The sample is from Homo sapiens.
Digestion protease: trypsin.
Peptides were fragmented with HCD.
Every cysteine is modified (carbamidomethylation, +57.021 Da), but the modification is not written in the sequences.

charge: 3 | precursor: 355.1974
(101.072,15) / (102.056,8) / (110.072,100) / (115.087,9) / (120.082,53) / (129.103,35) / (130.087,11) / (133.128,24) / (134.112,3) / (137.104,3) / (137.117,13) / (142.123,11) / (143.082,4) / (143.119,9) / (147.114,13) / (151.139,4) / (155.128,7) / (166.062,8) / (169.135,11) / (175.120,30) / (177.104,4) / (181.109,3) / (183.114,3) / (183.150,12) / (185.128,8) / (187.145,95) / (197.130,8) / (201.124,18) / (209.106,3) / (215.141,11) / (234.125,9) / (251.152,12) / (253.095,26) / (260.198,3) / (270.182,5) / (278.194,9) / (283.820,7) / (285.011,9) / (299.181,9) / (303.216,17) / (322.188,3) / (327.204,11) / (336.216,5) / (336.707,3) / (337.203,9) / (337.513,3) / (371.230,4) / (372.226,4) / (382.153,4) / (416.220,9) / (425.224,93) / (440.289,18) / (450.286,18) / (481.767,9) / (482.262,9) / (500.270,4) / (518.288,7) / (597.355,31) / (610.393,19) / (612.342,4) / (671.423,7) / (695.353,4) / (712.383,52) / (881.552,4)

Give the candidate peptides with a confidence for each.
TIHDFFKR 99%

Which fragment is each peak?
immonium H = 110.072, immonium F = 120.082, y1 = 175.120, a2 = 187.145, b2-H2O = 197.130, b2 = 215.141, int. IH = 251.152, int. HD = 253.095, y6+++ = 283.820, y4++ = 299.181, y2 = 303.216, y6-H2O++ = 416.220, y6++ = 425.224, y3 = 450.286, y7++ = 481.767, y4 = 597.355, y5-NH3 = 695.353, y5 = 712.383